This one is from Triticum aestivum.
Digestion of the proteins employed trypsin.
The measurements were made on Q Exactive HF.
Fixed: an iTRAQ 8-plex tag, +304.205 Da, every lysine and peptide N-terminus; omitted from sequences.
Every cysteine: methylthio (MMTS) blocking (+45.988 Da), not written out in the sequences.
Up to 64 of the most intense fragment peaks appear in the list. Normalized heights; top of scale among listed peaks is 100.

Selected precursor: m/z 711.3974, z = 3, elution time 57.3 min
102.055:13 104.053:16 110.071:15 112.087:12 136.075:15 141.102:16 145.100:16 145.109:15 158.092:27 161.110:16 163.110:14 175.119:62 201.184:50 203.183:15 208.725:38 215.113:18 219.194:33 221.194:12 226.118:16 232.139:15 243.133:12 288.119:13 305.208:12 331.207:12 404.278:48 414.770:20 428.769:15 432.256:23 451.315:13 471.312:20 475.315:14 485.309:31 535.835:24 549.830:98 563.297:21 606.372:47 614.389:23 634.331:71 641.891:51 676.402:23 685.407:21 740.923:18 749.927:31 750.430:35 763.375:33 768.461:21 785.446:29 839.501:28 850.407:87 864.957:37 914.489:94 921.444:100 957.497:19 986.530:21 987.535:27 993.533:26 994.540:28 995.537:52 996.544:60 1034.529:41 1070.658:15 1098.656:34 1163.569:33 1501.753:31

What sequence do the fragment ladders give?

The precursor at m/z 711.3974 with charge 3+ has a neutral mass of 2131.170 Da.

y ions: C-terminus first, starting mass water plus a proton (19.018):
y1 175.119: +156.101 = R
y2 232.139: +57.020 = G
y3 331.207: +99.068 = V
y4 432.256: +101.049 = T
y5 563.297: +131.041 = M
y6 634.331: +71.034 = A
y7 763.375: +129.044 = E
y8 850.407: +87.032 = S
y9 921.444: +71.037 = A
y10 1034.529: +113.085 = L/I
y11 1163.569: +129.040 = E
y 1501.753: +338.184 = a gap (residues unknown)
How far from the last y ion to MH+? 630.42 = a gap (residues unknown)

In the b series, reading runs from the N-terminus and begins at a proton (1.007):
b1 404.278: +403.271 = V with the terminal +304.21
b2 475.315: +71.037 = A
b 1098.656: +623.341 = a gap (residues unknown)

Given the precursor mass, the b ion at 475.315 and the y ion at 1501.753 break bonds that are 156.12 apart: R

Combined: VAR[338.184]ELASEAMTVGR. These steps give only the mass of each gap. Each L may be isoleucine.

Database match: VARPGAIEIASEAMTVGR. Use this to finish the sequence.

338.184: PGAI, 338.195 by calculation
Peptide mass: 2131.173 Da (calculated).

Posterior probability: 99%
Peak labels:
- y9, 921.444
- b8(2+), 549.830
- y8, 850.407
- y6, 634.331
- y1, 175.119
- b10(2+), 641.891
- b1, 404.278
- b9(2+), 606.372
- y10, 1034.529
- y17(2+), 864.957
- b12(2+)+i, 750.430
- b8, 1098.656
- y11, 1163.569
- y7, 763.375
- b12(2+), 749.927
- y15, 1501.753
- b7(2+), 485.309
- b13(2+), 785.446
- b6-17, 839.501
- y1-17, 158.092
- b11-18(2+), 676.402
- y4, 432.256
- b3-17, 614.389
- y5, 563.297
- b11(2+), 685.407
- b5-17, 768.461
- b12-18(2+), 740.923
- y2-17, 215.113
- imm M, 104.053
- int. PGA, 226.118
- y2, 232.139
- a8, 1070.658
- b6(2+), 428.769
- b2, 475.315
- int. ASE, 288.119
- imm E, 102.055
- y3, 331.207
- imm R-17, 112.087
- int. IE, 243.133